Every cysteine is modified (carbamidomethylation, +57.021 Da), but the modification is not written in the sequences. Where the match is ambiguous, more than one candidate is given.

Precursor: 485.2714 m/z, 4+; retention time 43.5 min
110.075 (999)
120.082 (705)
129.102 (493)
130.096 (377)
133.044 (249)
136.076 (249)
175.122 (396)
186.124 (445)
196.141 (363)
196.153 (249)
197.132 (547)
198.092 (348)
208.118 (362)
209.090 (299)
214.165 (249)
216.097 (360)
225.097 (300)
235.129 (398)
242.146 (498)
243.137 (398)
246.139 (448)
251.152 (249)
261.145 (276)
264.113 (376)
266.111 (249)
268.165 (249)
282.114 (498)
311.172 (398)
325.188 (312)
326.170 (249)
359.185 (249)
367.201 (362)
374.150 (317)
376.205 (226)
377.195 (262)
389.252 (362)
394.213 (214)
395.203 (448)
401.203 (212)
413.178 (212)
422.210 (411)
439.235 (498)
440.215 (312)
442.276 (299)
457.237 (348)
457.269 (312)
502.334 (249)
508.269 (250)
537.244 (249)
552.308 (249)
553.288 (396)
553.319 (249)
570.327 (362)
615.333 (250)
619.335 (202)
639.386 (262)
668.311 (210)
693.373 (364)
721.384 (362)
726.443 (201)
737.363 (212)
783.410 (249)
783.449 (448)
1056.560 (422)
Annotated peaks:
y3 389.25
y4 502.33
y5 639.39
y9 1056.56
b2 242.15
b4 457.24
b5 570.33
b7 783.45
y1-H2O 129.10
b3-H2O 325.19
b3-NH3 326.17
b4-H2O 439.24
b4-NH3 440.22
b5-H2O 552.31
b5-NH3 553.29
int(NVC) 374.15
int(LGSH) 395.20
immonium C(cam) 133.04
Likeliest peptide: QLTNLVNVCLGSHINKK
How sure: 99%
Modifications: only the fixed ones
Chemical formula: C83H144N26O25S
Calculated monoisotopic mass: 1937.0517 Da
Precursor mass error: +2.5 ppm
Share of listed intensity explained: 30%
Cleavages seen: 8 of 16
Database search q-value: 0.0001
Source protein: Syndetin (Vps50, Q8CI71)

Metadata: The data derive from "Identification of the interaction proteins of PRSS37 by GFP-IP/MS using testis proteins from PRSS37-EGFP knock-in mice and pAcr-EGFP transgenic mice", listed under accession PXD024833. Origin (species): Mus musculus. Sample details: material: testis; genotype: PRSS37-EGFP knock-in heterozygous; extract: anti-GFP immunoprecipitation. Peptides were generated by digestion with trypsin. The instrument used was TripleTOF 5600.